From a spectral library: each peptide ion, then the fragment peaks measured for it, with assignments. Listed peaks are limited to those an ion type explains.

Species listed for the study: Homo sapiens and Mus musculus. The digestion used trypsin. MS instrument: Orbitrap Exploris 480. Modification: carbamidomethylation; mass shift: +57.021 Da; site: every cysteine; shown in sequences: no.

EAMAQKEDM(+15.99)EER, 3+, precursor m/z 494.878
[
> mass_to_charge=158.092; ab=0.182; annotation=y1-NH3
> mass_to_charge=173.092; ab=0.864; annotation=a2
> mass_to_charge=175.119; ab=1.000; annotation=y1
> mass_to_charge=183.076; ab=0.621; annotation=b2-H2O
> mass_to_charge=201.087; ab=0.267; annotation=b2
> mass_to_charge=304.161; ab=0.649; annotation=y2
> mass_to_charge=314.116; ab=0.727; annotation=b3-H2O
> mass_to_charge=331.143; ab=0.081; annotation=int(MAQ)
> mass_to_charge=433.204; ab=0.252; annotation=y3
> mass_to_charge=444.707; ab=0.223; annotation=y7-CH4SO++
> mass_to_charge=476.705; ab=0.548; annotation=y7++
> mass_to_charge=516.241; ab=0.359; annotation=y4-CH4SO
> mass_to_charge=531.729; ab=0.372; annotation=y8-H2O++
> mass_to_charge=532.224; ab=0.550; annotation=y8-NH3++
> mass_to_charge=576.254; ab=0.370; annotation=y9++
> mass_to_charge=580.239; ab=0.275; annotation=y4
> mass_to_charge=609.772; ab=0.088; annotation=y10-CH4SO++
> mass_to_charge=631.267; ab=0.395; annotation=y5-CH4SO
> mass_to_charge=641.775; ab=0.112; annotation=y10++
> mass_to_charge=695.264; ab=0.329; annotation=y5
> mass_to_charge=760.310; ab=0.754; annotation=y6-CH4SO
> mass_to_charge=806.298; ab=0.115; annotation=y6-H2O
> mass_to_charge=824.306; ab=0.549; annotation=y6
> mass_to_charge=888.404; ab=0.560; annotation=y7-CH4SO
> mass_to_charge=952.402; ab=0.405; annotation=y7
> mass_to_charge=1016.460; ab=0.094; annotation=y8-CH4SO
> mass_to_charge=1080.462; ab=0.061; annotation=y8
]
Match probability: 99%

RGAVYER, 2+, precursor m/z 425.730
[
> mass_to_charge=136.075; ab=0.492; annotation=Imm-Y
> mass_to_charge=157.108; ab=0.124; annotation=y1-H2O
> mass_to_charge=158.092; ab=0.272; annotation=y1-NH3
> mass_to_charge=175.119; ab=1.000; annotation=y1
> mass_to_charge=287.134; ab=0.077; annotation=y2-NH3
> mass_to_charge=356.240; ab=0.110; annotation=a4
> mass_to_charge=367.208; ab=0.105; annotation=b4-NH3
> mass_to_charge=384.235; ab=0.218; annotation=b4
> mass_to_charge=417.217; ab=0.523; annotation=precursor-NH3++
> mass_to_charge=450.199; ab=0.056; annotation=y3-NH3
> mass_to_charge=519.303; ab=0.142; annotation=a5
> mass_to_charge=530.274; ab=0.081; annotation=b5-NH3
> mass_to_charge=547.299; ab=0.226; annotation=b5
> mass_to_charge=566.292; ab=0.056; annotation=y4
> mass_to_charge=637.332; ab=0.086; annotation=y5
> mass_to_charge=648.346; ab=0.216; annotation=a6
> mass_to_charge=659.314; ab=0.057; annotation=b6-NH3
> mass_to_charge=676.340; ab=0.184; annotation=b6
> mass_to_charge=694.351; ab=0.369; annotation=y6
]
Match probability: 99%